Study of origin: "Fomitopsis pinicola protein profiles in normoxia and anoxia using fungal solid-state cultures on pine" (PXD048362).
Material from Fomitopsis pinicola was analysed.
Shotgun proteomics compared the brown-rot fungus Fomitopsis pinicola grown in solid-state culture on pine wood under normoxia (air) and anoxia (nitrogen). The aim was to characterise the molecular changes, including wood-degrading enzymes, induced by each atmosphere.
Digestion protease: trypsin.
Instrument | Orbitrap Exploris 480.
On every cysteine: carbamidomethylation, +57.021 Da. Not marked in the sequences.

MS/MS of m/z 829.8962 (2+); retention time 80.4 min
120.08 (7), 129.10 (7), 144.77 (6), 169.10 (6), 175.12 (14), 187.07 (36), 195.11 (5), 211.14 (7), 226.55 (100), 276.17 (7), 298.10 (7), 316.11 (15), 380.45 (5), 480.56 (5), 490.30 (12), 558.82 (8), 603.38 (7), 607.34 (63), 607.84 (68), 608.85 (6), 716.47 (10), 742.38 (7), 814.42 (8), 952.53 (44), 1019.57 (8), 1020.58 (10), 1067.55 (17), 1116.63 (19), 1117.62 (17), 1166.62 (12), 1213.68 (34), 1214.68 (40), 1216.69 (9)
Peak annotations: [(175.12, "y1"), (276.17, "y2"), (742.38, "y6"), (952.53, "y8"), (1067.55, "y9"), (1166.62, "y10"), (120.08, "immonium F")]
Candidate: SGGGSM[+15.9949]VDPLTFAFTR
Conf.: probable
Modified residues: oxidation on M6
Formula: C72H111N19O24S
Theoretical neutral mass: 1657.7770 Da
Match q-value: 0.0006
Protein: Vesicle tethering protein Uso1/P115-like head domain-containing protein (FOMPIDRAFT_1060413, S8EB10)
Observed mass: 1657.778 Da